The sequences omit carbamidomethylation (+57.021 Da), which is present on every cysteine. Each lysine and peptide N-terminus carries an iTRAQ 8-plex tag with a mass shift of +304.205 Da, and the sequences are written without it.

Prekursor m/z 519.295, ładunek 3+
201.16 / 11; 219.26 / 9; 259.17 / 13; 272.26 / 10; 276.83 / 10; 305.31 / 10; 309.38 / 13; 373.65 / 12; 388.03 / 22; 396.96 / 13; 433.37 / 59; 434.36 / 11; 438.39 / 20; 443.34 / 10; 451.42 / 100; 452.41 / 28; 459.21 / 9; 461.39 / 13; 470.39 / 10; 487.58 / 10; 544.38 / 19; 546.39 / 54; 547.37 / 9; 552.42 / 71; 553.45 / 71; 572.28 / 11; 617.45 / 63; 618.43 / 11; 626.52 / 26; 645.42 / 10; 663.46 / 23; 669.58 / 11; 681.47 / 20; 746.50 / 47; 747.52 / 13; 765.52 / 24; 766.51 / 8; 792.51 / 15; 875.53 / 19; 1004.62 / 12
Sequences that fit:
1. QLAEEETK	99%
Formula: C53[13C]14H114N16[15N]2O23
Calculated monoisotopic mass: 1554.8715 Da
Intensity explained: 70%
Precursor neutral mass: 1554.863 Da
Order taken from the database: none
Peak identities:
201.16 / 11 <none>; 219.26 / 9 <none>; 259.17 / 13 <none>; 272.26 / 10 <none>; 276.83 / 10 <y2++>; 305.31 / 10 <none>; 309.38 / 13 <b3++>; 373.65 / 12 <b4++>; 388.03 / 22 <none>; 396.96 / 13 <y4-H2O++>; 433.37 / 59 <b1>; 434.36 / 11 <none>; 438.39 / 20 <b5++>; 443.34 / 10 <none>; 451.42 / 100 <y1>; 452.41 / 28 <y1 13C>; 459.21 / 9 <none>; 461.39 / 13 <y5-H2O++>; 470.39 / 10 <y5++>; 487.58 / 10 <none>; 544.38 / 19 <b7-H2O++>; 546.39 / 54 <b2>; 547.37 / 9 <b2 13C>; 552.42 / 71 <y2>; 553.45 / 71 <none>; 572.28 / 11 <none>; 617.45 / 63 <b3>; 618.43 / 11 <b3 13C>; 626.52 / 26 <none>; 645.42 / 10 <none>; 663.46 / 23 <y3-H2O>; 669.58 / 11 <none>; 681.47 / 20 <y3>; 746.50 / 47 <b4>; 747.52 / 13 <b4 13C>; 765.52 / 24 <none>; 766.51 / 8 <none>; 792.51 / 15 <y4-H2O>; 875.53 / 19 <b5>; 1004.62 / 12 <b6>

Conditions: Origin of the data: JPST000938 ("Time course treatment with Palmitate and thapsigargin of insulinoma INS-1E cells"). The sample originates from Rattus rattus. Sample conditions: material: INS-1E insulinoma cells; strain: INS-1E. The digestion used trypsin. The mass spectrometer used was LTQ Orbitrap Velos, with CID as the fragmentation method. Fragments were measured at unit resolution, so match them within 0.5 m/z.